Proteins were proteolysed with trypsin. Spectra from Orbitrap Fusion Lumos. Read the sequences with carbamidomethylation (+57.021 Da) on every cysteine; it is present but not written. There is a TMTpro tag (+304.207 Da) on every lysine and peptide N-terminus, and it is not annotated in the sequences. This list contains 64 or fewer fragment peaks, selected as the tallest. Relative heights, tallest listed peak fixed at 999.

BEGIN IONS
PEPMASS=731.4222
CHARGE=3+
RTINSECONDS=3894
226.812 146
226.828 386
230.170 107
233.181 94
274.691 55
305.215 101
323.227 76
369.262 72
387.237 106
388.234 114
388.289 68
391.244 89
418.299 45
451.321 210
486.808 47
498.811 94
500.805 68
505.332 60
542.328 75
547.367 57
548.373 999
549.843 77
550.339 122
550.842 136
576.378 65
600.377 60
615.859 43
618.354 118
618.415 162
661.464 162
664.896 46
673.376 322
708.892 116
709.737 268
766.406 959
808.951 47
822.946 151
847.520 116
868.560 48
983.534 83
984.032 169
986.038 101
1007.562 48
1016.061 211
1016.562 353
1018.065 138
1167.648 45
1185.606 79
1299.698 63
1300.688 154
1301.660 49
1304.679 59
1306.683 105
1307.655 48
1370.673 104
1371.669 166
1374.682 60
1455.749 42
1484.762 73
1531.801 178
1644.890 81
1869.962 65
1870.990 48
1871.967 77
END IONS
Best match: KMQSFDADIPK (0.99)
Mods: only the fixed ones | Formula: C80[13C]21H165N17[15N]6O27S | Theoretical neutral mass: 2191.2493 Da | Explained intensity: 44%
Marked peaks:
m/z 548.373: y2
m/z 766.406: b8(2+)
m/z 673.376: b6(2+)
m/z 451.321: y1
m/z 1531.801: b8
m/z 661.464: y3
m/z 822.946: b9(2+)
m/z 708.892: b7(2+)
m/z 847.520: y5
m/z 305.215: whole tag
m/z 498.811: b3(2+)
m/z 1644.890: b9
m/z 542.328: b4(2+)
m/z 369.262: b1(2+)
m/z 274.691: y2(2+)
m/z 868.560: b2
m/z 615.859: b5(2+)
m/z 1455.749: y10